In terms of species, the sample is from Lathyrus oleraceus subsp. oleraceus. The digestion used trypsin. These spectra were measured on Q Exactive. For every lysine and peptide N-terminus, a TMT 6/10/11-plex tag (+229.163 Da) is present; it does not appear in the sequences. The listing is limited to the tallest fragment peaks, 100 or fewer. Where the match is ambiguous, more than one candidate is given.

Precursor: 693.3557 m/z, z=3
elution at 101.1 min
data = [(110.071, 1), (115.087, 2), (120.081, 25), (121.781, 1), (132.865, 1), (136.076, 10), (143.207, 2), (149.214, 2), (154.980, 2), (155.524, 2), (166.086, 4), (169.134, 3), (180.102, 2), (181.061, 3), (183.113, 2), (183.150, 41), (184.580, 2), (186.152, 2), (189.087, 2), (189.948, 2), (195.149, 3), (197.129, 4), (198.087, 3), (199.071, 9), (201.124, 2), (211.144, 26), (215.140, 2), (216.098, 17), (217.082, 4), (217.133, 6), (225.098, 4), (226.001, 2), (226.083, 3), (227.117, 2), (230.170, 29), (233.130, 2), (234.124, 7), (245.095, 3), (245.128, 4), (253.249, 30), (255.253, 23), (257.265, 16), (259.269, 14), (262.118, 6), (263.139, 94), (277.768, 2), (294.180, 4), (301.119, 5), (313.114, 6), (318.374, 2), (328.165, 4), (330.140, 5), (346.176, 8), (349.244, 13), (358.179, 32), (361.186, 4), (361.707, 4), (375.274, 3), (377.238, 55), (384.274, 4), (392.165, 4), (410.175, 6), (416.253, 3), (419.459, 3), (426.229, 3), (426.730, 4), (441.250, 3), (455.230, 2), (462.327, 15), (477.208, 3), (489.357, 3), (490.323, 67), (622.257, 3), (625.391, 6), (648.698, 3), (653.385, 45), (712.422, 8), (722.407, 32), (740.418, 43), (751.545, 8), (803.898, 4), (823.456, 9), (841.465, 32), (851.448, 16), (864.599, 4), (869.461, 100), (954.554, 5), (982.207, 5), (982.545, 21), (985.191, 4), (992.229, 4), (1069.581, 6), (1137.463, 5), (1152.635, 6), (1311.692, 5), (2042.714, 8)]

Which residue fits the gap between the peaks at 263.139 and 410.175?
The spacing comes out at 147.036. That corresponds to methionine (M) with oxidation, residue mass 147.035.

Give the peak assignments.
{"y1": 166.086, "y2": 263.139, "y3": 410.175, "b1": 377.238, "b2": 490.323, "b3": 653.385, "b4": 740.418, "b5": 869.461, "b6": 982.545, "b7": 1069.581, "y2-H2O": 245.128, "y3-CH4SO": 346.176, "y3-H2O": 392.165, "b4-H2O": 722.407, "b5-H2O": 851.448, "a1": 349.244, "a2": 462.327, "a3": 625.391, "a4": 712.422, "a5": 841.465, "a6": 954.554, "internal-IS-H2O": 183.113, "internal-PI-CO": 183.150, "internal-SE-CO": 189.087, "internal-SQ-H2O": 198.087, "internal-SE-H2O": 199.071, "internal-IS": 201.124, "internal-PI": 211.144, "internal-SQ": 216.098, "internal-SE": 217.082, "internal-NF-CO": 234.124, "internal-M(+15.99)P": 245.095, "internal-NF": 262.118, "internal-SQN": 330.140, "internal-PIM(+15.99)": 358.179, "internal-PIM(+15.99)P": 455.230, "internal-SQNF": 477.208, "immonium F": 120.081, "immonium Y": 136.076, "intact tag": 230.170}

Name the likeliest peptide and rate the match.
FIYSEISQNFPIM(+15.99)PF, probability 0.99

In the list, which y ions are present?
y1, y2 and y3.

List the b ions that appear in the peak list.
b1, b2, b3, b4, b5, b6 and b7.